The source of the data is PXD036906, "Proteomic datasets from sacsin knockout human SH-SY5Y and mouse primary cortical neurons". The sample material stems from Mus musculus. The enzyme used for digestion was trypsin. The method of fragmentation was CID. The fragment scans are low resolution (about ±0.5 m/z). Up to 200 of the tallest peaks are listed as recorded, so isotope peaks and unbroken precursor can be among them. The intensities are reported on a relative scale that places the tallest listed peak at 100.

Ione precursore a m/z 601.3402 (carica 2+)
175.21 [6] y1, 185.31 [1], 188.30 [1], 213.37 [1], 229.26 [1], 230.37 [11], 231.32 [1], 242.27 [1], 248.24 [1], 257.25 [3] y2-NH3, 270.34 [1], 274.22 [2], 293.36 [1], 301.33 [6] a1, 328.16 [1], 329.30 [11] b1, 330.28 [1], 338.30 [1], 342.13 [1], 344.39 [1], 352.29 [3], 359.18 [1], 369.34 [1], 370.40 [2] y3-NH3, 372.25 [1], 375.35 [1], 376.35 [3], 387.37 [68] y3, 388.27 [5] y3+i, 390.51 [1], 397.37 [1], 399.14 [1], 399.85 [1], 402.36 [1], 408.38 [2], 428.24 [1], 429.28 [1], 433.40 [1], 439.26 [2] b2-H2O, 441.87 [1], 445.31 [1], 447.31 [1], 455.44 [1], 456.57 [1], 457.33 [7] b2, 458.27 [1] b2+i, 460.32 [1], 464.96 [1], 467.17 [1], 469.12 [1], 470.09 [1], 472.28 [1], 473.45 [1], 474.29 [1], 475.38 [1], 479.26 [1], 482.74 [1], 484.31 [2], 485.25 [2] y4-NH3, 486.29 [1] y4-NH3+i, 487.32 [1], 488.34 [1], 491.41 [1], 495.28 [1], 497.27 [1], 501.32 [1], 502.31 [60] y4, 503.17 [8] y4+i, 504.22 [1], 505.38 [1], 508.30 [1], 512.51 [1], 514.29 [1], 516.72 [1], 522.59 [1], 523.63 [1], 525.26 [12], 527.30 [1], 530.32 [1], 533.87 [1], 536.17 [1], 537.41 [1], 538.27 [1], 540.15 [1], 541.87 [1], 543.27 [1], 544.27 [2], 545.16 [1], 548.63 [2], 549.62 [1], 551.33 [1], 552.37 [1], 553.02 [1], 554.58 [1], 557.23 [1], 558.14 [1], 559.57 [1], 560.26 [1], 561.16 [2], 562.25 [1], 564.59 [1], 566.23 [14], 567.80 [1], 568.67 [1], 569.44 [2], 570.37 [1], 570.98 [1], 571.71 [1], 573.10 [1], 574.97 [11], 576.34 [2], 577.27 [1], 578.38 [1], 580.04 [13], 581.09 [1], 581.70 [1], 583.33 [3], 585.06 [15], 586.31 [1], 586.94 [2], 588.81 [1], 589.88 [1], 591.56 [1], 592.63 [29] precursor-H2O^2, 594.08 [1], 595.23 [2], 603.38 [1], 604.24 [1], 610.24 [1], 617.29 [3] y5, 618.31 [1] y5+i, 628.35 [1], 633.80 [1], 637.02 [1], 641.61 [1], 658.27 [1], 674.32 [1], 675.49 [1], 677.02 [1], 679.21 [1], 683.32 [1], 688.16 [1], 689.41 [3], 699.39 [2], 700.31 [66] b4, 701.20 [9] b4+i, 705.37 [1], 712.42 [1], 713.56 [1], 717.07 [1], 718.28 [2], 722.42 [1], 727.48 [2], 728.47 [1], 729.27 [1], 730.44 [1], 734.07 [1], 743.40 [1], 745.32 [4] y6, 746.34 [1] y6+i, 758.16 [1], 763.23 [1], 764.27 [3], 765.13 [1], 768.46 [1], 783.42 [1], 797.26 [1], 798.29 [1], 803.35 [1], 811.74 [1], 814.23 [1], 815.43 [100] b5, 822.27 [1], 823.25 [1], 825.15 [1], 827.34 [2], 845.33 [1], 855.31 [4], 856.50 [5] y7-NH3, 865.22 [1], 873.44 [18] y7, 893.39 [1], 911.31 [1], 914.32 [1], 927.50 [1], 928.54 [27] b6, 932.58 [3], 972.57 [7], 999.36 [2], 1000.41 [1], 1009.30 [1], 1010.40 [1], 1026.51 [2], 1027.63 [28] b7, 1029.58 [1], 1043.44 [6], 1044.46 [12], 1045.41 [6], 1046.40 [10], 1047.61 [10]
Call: (tmt)-VQQDDLVR
P(correct): 99%
Mods: a TMT 6/10/11-plex tag on the N-terminus; Chemical formula: C48[13C]4H89N14[15N]O17; Share of listed intensity explained: 63%; Bonds covered: 7 of 7; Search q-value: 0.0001; Protein: Kelch-like protein 18 (Klhl18, E9Q4F2); Location: 241-248; Organism: Mus musculus; Residues the ladder does not order: none